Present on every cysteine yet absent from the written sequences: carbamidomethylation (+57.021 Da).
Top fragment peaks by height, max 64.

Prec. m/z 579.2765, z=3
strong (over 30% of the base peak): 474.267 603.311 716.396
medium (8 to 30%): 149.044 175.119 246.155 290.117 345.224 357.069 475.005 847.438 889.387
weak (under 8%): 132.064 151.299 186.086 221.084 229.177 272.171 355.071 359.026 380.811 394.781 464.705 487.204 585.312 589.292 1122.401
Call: TGMLWNADMIEEVAR
Reliability: 99%
Competing matches: -
Chemical formula: C74H118N20O24S2
Monoisotopic mass: 1734.8069 Da
Precursor mass error: +0.4 ppm
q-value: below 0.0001
Protein: Hydroxymethylpyrimidine/phosphomethylpyrimidine kinase (thiD, O31620)
Position in protein: 78-92
Observed mass: 1734.808 Da
What each peak is: 175.119 is y(1); 246.155 is y(2); 345.224 is y(3); 474.267 is y(4); 603.311 is y(5); 716.396 is y(6); 847.438 is y(7); 290.117 is b(3); 889.387 is b(8); 186.086 is NA internal

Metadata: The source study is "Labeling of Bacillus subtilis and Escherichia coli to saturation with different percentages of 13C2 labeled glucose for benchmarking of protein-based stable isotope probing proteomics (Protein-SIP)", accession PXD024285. The study's record names Escherichia coli and Bacillus subtilis subsp. subtilis 6051-HGW. Sample conditions: strain: ATCC 6051; material: cells; medium: Bacillus minimal medium with glucose; treatment: glucose-2-13C labeling; dose: 0% 13C2 glucose (natural abundance). The protease here was trypsin. Setup: Q Exactive Plus, HCD.